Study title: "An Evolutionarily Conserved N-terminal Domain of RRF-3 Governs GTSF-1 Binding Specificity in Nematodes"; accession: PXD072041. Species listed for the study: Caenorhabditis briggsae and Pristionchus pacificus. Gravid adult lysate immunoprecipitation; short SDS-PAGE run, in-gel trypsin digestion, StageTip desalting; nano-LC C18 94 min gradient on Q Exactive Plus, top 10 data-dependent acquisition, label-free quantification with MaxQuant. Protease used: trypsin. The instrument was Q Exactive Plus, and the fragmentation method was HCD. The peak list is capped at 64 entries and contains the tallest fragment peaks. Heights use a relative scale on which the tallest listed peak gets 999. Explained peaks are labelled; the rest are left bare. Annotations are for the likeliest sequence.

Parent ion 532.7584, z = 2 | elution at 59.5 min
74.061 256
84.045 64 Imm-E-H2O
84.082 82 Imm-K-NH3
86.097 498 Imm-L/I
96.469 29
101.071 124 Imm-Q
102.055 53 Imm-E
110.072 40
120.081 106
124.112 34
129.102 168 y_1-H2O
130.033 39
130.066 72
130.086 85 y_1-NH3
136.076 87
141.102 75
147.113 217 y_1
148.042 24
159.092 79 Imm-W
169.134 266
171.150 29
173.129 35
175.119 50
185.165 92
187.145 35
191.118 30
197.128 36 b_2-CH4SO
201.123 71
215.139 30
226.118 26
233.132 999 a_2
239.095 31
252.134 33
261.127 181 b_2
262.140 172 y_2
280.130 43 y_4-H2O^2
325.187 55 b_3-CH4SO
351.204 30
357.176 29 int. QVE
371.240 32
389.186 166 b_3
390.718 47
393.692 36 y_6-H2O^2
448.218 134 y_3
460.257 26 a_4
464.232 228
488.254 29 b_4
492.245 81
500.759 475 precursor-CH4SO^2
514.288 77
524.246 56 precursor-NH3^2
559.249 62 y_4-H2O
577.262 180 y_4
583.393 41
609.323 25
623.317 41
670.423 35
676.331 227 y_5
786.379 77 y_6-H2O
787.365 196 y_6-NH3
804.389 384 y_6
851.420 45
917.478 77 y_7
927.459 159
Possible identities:
1) M(+15.99)IQVEWDK: 0.99
Elemental formula: C47H73N11O15S | Calculated monoisotopic mass: 1063.5008 Da | Error: +1.3 ppm | Explained intensity: 68% | Bonds covered: 7 of 7 | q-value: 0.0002 | Residues the ladder does not order: none